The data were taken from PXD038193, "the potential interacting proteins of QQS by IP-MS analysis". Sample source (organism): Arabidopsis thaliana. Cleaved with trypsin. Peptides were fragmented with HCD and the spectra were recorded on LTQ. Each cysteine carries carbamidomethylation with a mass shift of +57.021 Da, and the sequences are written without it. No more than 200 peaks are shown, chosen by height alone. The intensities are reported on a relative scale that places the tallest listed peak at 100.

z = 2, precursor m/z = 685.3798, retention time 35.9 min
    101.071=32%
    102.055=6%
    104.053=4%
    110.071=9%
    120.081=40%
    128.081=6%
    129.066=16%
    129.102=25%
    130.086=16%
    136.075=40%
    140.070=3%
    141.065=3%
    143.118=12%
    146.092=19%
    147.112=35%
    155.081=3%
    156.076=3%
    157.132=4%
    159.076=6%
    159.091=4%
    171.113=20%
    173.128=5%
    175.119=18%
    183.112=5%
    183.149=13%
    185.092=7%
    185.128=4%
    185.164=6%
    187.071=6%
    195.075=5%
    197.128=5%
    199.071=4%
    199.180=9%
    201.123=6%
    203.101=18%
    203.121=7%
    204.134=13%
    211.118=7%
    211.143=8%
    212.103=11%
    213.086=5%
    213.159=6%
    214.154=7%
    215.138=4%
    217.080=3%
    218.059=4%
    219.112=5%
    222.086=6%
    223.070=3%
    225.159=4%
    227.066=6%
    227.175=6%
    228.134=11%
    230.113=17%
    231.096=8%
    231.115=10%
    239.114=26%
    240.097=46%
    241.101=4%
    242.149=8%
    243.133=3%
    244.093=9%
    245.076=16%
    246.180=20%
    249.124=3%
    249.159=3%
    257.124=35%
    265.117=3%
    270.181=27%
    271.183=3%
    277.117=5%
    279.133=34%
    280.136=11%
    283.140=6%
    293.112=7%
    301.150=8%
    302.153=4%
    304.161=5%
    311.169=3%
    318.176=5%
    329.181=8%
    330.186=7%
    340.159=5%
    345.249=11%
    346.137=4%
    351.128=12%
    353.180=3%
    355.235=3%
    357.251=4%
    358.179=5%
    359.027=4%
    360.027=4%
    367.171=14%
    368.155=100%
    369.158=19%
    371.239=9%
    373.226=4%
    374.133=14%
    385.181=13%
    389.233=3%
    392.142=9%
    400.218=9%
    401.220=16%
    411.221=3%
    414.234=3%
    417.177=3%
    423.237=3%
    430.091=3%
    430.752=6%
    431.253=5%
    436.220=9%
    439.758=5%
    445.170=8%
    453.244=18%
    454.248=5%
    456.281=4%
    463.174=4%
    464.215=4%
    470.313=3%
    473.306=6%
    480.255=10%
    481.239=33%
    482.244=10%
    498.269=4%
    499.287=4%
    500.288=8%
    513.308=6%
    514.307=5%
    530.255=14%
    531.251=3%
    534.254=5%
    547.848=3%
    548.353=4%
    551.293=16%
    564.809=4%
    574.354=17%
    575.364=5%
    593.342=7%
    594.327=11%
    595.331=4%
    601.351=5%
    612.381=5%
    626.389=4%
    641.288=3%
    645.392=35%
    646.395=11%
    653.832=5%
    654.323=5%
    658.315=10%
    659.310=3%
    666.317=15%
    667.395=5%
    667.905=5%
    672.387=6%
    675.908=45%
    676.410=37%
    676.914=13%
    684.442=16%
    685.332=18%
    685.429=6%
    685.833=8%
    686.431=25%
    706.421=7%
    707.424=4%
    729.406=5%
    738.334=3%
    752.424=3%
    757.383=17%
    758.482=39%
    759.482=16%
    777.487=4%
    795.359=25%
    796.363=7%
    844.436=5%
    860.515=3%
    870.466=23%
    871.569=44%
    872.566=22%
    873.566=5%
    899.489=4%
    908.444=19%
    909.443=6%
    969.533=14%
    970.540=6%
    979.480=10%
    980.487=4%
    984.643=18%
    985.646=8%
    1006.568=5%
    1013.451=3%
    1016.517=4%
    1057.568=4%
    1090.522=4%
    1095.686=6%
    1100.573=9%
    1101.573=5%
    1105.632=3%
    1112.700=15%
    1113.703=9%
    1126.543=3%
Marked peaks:
mz,ion
101.071,immonium Q
102.055,immonium E
104.053,immonium M
143.118,a2
171.113,b2
175.119,y1
270.181,b3
271.183,b3 iso1
304.161,y2
373.226,a4
401.220,b4
500.288,b5
530.255,y4
641.288,y5-NH3
658.315,y5
757.383,y6
870.466,y7
969.533,y8
970.540,y8 iso1
1100.573,y9
1101.573,y9 iso1
Candidates:
* AVVMVIVQPEER (prob. 0.90)
Theoretical neutral mass: 1368.7435 Da
Intensity explained: 12%
Bond coverage: 9 of 11
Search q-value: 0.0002
Neutral mass: 1368.745 Da
Order not shown by the fragments: A1-V2, P9-E10
Probably co-isolated: QQQILLATQVVK, charge 2, m/z 684.91; its peaks: y1 147.112, y2 246.180, b2 257.124, y3 345.249, b3 385.181, y4 473.306, b4 498.269, y5 574.354, y6 645.392, y9 984.643, y10 1112.700